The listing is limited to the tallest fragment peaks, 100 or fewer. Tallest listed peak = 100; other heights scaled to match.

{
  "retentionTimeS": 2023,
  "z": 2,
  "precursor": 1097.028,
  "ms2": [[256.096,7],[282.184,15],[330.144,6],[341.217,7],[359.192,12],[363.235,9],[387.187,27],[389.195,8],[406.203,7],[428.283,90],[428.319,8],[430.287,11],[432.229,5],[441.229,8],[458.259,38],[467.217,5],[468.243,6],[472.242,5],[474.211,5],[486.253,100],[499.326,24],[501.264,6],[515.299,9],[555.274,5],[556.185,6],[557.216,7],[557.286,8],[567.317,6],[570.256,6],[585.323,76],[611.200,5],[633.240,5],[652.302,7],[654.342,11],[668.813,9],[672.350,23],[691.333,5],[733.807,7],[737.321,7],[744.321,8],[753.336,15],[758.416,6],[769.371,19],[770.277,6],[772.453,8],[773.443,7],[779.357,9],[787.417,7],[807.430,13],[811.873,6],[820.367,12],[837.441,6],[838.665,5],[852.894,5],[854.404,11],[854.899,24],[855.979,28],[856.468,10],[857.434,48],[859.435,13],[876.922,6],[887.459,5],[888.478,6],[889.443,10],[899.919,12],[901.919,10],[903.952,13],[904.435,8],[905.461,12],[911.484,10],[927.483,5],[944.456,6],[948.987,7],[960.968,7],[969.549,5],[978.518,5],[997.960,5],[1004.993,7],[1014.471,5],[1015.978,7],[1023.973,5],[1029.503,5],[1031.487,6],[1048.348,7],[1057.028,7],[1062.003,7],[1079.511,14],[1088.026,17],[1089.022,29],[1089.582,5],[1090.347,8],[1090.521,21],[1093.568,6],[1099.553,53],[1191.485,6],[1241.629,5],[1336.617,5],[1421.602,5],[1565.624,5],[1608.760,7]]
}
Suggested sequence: ASDLVVSNASC[+57.0215]TTN[+0.9840]C[+57.0215]LAPLAK
Match probability: 95%
Chemical formula: C90H153N25O34S2; Calculated mass: 2192.0453 Da; Intensity explained: 46%; Backbone bonds with an ion: 11 of 20; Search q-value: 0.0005; Order taken from the database: A1-L4, N8-A9, C15-L16, P18-K21
Assigned peaks: 256.10 b3-H2O | 359.19 a4 | 387.19 b4 | 428.28 y4 | 458.26 a5 | 468.24 b5-H2O | 486.25 b5 | 499.33 y5 | 567.32 b6-H2O | 585.32 b6 | 654.34 b7-H2O | 668.81 y12++ | 672.35 b7 | 769.37 b8-NH3 | 772.45 y7 | 854.40 y16++ | 857.43 b9 | 887.46 y8 | 903.95 y17++ | 944.46 b10 | 1088.03 precursor-H2O++ | 1089.58 y10 | 1336.62 y12 | 1421.60 b14 | 1608.76 y15

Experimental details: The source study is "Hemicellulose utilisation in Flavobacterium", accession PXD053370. The biological material was derived from Flavobacterium sp. F52. Experimental condition: material: whole cells; medium: minimal A medium with glucose. Enzyme used for proteolysis: trypsin. Instrument used: Orbitrap Fusion.